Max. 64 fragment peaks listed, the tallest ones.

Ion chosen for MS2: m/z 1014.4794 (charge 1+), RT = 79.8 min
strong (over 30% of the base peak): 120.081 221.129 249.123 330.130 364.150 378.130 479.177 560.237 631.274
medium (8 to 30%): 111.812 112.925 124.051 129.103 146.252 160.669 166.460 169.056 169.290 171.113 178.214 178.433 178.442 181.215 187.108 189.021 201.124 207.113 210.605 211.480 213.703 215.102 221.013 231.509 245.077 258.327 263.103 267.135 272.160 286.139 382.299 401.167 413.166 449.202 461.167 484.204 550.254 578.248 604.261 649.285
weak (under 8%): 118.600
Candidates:
1) TFDDVAVTF (0.99)
Calculated monoisotopic mass: 1013.4706 Da; Bond coverage: 6 of 8
Peak labels:
imm(F): 120.081
internal VA: 171.113
internal DV-CO: 187.108
internal VT: 201.124
internal DV: 215.102
a2: 221.129
b2: 249.123
internal FD: 263.103
y2: 267.135
internal AVT: 272.160
internal DVA: 286.139
internal DDV: 330.130
b3: 364.150
internal FDD: 378.130
internal DDVA: 401.167
b4-H2O: 461.167
b4: 479.177
a5: 550.254
b5-H2O: 560.237
b5: 578.248
b6-H2O: 631.274
b6: 649.285

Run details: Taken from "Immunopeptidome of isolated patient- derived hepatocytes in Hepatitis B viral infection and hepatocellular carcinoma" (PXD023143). The biological material was derived from Homo sapiens. Sample conditions: extract: HLA-I bound peptides (immunoprecipitation). The peptides were measured without protease digestion. Spectra from Orbitrap Fusion Lumos, fragmentation method HCD.